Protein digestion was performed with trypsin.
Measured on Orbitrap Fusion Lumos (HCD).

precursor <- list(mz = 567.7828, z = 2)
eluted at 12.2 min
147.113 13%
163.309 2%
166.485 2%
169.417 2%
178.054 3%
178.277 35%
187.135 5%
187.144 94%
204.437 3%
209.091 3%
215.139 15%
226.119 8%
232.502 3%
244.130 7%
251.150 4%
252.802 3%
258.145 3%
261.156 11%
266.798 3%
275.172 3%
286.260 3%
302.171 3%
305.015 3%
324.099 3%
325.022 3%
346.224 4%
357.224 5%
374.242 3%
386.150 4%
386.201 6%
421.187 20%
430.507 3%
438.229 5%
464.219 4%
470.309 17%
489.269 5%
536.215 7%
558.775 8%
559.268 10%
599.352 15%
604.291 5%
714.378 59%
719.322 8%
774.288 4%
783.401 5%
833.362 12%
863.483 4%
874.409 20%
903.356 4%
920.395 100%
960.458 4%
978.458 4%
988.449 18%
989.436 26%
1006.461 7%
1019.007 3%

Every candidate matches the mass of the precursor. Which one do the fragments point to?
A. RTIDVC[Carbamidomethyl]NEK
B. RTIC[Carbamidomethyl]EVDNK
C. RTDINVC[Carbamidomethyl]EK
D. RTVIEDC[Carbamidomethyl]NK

(D)

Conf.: firm
Labelled peaks: y1 = 147.11 | y2 = 261.16 | y3 = 421.19 | y4 = 536.22 | y8 = 978.46 | b3 = 357.22 | b4 = 470.31 | b5 = 599.35 | b6 = 714.38 | b7 = 874.41 | b8 = 988.45 | y2-NH3 = 244.13 | a8 = 960.46 | precursor-H2O(2+) = 558.78 | precursor-NH3(2+) = 559.27